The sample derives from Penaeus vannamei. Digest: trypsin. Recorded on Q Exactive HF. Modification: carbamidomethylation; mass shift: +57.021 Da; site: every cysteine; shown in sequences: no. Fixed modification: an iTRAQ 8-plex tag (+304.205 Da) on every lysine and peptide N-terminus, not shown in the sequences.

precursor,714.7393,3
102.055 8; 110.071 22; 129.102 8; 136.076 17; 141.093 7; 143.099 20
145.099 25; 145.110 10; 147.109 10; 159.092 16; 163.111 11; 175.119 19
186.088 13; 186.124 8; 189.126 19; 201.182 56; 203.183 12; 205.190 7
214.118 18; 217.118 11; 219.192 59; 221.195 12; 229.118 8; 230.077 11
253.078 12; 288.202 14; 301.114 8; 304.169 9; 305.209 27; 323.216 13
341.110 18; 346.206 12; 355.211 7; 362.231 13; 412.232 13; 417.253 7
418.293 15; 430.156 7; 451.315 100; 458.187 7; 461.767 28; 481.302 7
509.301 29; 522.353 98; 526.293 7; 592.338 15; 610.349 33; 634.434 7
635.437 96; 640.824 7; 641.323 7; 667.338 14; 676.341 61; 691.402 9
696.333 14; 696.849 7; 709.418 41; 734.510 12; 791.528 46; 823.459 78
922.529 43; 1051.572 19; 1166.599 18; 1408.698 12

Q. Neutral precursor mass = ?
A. (m/z − 1.00728) × 3 = 2141.196 Da.

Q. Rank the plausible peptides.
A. GFTVNVEDNAGVLAK
Reliability: very high, 99%

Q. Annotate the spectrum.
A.
E immonium: 102.055
internal NA: 186.088
internal VN-CO: 186.124
internal VN: 214.118
internal VE: 229.118
internal DN: 230.077
internal DNA: 301.114
b1+: 362.231
internal EDNA: 430.156
y1+: 451.315
internal NVED: 458.187
a2+: 481.302
b2+: 509.301
y2+: 522.353
b3-H2O+: 592.338
b3+: 610.349
y3+: 635.437
b4-H2O+: 691.402
b4+: 709.418
y4+: 734.510
y5+: 791.528
b5+: 823.459
b6+: 922.529
b7+: 1051.572
b8+: 1166.599
b11+: 1408.698

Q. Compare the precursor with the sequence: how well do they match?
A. The theoretical m/z is 714.7387, which gives an error of +0.9 ppm.

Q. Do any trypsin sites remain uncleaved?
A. None were missed.

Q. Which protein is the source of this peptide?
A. NAD(P) transhydrogenase, mitochondrial (C7M84_023455, A0A3R7QM12), residues 92 to 106 (other genes whose proteins hold it: 1).

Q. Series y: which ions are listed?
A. y1, y2, y3, y4 and y5.